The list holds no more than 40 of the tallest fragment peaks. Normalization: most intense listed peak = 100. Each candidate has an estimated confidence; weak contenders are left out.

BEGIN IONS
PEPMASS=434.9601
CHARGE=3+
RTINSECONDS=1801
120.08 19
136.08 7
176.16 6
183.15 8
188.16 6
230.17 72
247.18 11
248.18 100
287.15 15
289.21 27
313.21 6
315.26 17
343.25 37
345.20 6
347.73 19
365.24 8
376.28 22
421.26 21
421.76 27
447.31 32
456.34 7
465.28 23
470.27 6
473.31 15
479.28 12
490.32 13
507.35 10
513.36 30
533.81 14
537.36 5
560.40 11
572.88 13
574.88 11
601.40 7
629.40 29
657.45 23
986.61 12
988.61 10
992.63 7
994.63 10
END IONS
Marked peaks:
whole tag: 230.17
b1: 343.25
y2: 447.31
b3-NH3: 629.40
y4: 657.45
y1: 376.28
Imm-F: 120.08
a1: 315.26
b2: 490.32
y3: 560.40
Putative peptide: (tmt)-IFRPLAK(tmt) 99%
Molecular formula: C57[13C]8H109N13[15N]2O12 | Share of listed intensity explained: 38% | Cleavages seen: 6 of 6 | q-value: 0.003 | Source protein: Growth differentiation factor 1 (Cers1, Q1HL14) | Residues: 81-87 | Observed mass: 1301.858 Da

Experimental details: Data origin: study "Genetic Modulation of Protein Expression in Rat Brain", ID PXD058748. The sample was sourced from Rattus norvegicus. Sample details: material: whole brain. Digestion enzyme: trypsin. Instrument = Orbitrap Fusion; fragmentation = HCD.